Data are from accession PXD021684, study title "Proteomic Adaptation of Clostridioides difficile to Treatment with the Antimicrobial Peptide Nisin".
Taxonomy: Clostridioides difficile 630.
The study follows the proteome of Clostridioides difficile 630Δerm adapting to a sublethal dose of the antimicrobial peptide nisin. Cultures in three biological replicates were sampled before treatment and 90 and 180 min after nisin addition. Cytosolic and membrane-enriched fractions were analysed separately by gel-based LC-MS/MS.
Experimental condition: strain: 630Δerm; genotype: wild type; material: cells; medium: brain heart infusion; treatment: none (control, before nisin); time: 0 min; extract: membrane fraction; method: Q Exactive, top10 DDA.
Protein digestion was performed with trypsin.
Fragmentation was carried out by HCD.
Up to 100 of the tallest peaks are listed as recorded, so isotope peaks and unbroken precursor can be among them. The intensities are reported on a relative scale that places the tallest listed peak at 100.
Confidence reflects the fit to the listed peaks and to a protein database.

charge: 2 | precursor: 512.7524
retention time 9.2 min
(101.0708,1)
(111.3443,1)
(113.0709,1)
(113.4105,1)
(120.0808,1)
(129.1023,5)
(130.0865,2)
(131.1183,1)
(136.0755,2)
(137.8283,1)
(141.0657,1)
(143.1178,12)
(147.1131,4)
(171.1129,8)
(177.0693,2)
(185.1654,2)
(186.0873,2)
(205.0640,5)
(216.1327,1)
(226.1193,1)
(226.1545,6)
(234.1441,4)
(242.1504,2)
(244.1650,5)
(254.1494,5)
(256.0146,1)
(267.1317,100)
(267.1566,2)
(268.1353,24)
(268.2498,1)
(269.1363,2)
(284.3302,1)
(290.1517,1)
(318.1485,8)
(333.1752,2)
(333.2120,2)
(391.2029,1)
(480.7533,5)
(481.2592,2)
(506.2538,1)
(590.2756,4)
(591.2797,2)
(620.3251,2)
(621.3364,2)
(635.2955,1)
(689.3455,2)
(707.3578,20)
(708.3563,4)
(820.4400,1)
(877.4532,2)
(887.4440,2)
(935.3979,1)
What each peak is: 707.3578 is y7 | 318.1485 is b3 | 129.1023 is y1-H2O | 480.7533 is prec-CH4SO++ | 254.1494 is b3-CH4SO | 205.0640 is b2 | 234.1441 is y2 | 147.1131 is y1 | 708.3563 is y7 isotope | 177.0693 is a2 | 877.4532 is y9 | 130.0865 is y1-NH3 | 620.3251 is y6 | 333.2120 is y3 | 481.2592 is prec-CH4SO++ isotope | 689.3455 is y7-H2O | 290.1517 is a3 | 820.4400 is y8 | 141.0657 is b2-CH4SO | 216.1327 is y2-H2O
Call: M(ox)GISGTEVSK (0.99)
PTMs: oxidation on M1
Theoretical neutral mass: 1023.4907 Da
Error: -0.4 ppm
Explained intensity: 29%
Bonds covered: 7 of 9
Residues the ladder does not order: G5-E7